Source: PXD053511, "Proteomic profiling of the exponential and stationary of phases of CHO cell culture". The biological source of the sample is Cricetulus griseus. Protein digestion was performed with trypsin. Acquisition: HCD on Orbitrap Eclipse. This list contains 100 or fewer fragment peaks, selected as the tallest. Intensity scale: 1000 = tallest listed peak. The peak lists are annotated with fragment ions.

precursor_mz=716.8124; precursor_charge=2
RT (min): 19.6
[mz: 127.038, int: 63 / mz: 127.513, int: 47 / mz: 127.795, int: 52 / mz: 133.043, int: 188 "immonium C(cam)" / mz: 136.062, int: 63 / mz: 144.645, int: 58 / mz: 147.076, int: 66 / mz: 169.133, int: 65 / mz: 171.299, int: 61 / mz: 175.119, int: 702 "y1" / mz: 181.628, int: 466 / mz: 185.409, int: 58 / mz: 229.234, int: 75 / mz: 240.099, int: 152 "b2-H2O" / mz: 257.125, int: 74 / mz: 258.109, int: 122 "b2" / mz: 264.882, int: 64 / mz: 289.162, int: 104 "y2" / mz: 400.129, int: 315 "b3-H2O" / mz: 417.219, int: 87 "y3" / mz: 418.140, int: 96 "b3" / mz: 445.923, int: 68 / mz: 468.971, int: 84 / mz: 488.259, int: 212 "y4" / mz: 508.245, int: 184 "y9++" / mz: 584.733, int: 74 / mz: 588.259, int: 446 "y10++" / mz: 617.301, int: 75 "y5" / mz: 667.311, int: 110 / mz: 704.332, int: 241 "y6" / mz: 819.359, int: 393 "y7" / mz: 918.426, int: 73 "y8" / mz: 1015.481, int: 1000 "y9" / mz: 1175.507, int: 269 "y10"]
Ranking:
1. EQC[Carbamidomethyl]PVDSEAQNR	0.99
Theoretical neutral mass: 1431.6049 Da
Mass error: +3.8 ppm
Share of listed intensity explained: 75%
Backbone bonds with an ion: 10 of 11
Precursor neutral mass: 1431.610 Da